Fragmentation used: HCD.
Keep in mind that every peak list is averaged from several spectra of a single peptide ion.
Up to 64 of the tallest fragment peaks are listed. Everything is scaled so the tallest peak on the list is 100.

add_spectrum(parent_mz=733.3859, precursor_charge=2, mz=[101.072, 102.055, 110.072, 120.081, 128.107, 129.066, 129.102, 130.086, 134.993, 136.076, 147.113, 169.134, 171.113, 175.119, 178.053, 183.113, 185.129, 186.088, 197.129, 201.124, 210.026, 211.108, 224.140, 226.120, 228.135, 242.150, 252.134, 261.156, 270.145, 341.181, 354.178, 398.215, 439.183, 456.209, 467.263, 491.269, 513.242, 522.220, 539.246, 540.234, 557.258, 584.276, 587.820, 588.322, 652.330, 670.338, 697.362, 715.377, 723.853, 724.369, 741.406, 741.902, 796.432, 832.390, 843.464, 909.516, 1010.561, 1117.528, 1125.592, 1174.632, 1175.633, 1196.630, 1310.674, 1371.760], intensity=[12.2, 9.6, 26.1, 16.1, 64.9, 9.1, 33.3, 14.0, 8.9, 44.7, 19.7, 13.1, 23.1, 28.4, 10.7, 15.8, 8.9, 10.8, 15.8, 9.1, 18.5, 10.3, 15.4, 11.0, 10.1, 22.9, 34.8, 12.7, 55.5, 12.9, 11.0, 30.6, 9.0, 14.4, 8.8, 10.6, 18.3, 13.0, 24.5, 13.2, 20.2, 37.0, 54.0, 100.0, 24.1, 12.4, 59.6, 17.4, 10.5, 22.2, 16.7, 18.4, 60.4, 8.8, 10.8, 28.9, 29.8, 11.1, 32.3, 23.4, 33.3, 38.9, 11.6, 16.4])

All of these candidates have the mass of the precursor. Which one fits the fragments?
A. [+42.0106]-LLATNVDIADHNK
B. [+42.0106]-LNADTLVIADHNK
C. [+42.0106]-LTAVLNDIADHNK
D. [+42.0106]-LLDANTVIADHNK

B

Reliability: 0.99
Assignments: 110.072 H immonium; 128.107 a1; 129.102 y1-H2O; 130.086 y1-NH3; 147.113 y1; 185.129 internal-IA; 186.088 internal-NA; 242.150 a2; 252.134 b2-H2O; 261.156 y2; 270.145 b2; 341.181 b3; 398.215 y3; 439.183 b4-NH3; 456.209 b4; 513.242 y4; 539.246 b5-H2O; 540.234 b5-NH3; 557.258 b5; 584.276 y5; 652.330 b6-H2O; 670.338 b6; 697.362 y6; 796.432 y7; 909.516 y8; 1010.561 y9; 1125.592 y10; 1196.630 y11; 1310.674 y12